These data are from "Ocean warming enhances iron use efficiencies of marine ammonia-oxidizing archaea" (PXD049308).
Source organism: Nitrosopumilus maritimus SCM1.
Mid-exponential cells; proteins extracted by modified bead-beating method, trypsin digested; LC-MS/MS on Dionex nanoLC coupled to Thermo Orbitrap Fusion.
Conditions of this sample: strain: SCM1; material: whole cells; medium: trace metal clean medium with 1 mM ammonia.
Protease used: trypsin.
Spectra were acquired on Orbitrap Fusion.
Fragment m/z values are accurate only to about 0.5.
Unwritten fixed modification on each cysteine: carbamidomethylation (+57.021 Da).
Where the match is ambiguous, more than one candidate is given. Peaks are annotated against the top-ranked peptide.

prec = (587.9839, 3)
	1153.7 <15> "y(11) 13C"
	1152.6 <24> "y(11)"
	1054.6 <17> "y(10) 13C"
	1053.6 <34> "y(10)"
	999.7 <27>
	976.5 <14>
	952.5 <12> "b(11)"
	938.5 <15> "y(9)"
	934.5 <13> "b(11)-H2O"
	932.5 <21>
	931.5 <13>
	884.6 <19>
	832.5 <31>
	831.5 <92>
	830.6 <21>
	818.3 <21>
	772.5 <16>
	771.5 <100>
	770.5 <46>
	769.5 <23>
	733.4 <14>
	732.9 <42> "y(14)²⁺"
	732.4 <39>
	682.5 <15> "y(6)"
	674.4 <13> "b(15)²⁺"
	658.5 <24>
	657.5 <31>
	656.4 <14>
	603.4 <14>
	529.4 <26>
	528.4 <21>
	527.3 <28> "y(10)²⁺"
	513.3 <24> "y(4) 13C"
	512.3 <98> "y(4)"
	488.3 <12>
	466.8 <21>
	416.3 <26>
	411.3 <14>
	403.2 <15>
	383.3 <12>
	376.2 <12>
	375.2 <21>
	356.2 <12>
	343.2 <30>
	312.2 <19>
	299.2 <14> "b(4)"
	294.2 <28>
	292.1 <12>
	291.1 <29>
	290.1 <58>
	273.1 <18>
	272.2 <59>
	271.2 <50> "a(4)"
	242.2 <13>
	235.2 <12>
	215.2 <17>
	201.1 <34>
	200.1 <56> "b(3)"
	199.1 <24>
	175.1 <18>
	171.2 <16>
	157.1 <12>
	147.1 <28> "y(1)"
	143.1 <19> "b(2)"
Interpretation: AAGVPTLVDGAQAVPHMK
Match confidence: 0.99
Other contenders: none in contention
Elemental formula: C77H128N22O23S | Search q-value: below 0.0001 | Protein: Cysteine desulfurase (Nmar_0497, A9A1A7) | Species: Nitrosopumilus maritimus | Residues the ladder does not order: P5-L7, G10-A11, A13-V14, H16-M17